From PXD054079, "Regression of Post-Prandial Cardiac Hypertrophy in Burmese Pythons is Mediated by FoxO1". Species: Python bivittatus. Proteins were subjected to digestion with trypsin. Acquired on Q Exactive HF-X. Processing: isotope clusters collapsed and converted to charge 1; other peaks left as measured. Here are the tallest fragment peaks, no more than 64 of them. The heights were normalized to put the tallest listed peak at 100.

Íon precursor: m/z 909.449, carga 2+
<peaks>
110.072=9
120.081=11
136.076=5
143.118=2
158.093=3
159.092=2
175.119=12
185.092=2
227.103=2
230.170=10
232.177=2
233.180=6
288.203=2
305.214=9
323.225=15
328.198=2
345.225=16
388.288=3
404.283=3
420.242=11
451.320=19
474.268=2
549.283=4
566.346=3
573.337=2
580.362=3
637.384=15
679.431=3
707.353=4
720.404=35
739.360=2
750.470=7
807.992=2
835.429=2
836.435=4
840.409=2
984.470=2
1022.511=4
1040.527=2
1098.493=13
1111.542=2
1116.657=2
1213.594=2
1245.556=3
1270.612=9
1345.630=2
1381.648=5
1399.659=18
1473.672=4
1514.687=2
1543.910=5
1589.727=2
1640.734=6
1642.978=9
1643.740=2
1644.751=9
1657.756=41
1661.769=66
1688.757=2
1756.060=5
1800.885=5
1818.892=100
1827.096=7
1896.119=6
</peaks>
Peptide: [TMTpro]-DQ[Deamidated]GTFEDFVEGLR (85%)
Mods: a TMTpro tag on the N-terminus and deamidation on Q2
Elemental formula: C74[13C]7H121N17[15N]2O28
Monoisotopic mass: 1816.8804 Da
Share of listed intensity explained: 24%
Bond coverage: 10 of 12
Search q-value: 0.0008
Protein match: Calglandulin (MYL4, A0A9F2NPL7)
Location: 124-136
Protein's organism: Python bivittatus
Neutral mass: 1816.883 Da
Order not fixed by the main ion series: G3-T4, F5-E6
Fragment assignments:
175.119 → y1
288.203 → y2
345.225 → y3
474.268 → y4
573.337 → y5
720.404 → y6
835.429 → y7
1111.542 → y9
420.242 → b1
549.283 → b2
707.353 → b4
1098.493 → b7
1245.556 → b8
1473.672 → b10
158.093 → y1-NH3
328.198 → y3-NH3
120.081 → imm F
305.214 → tag ion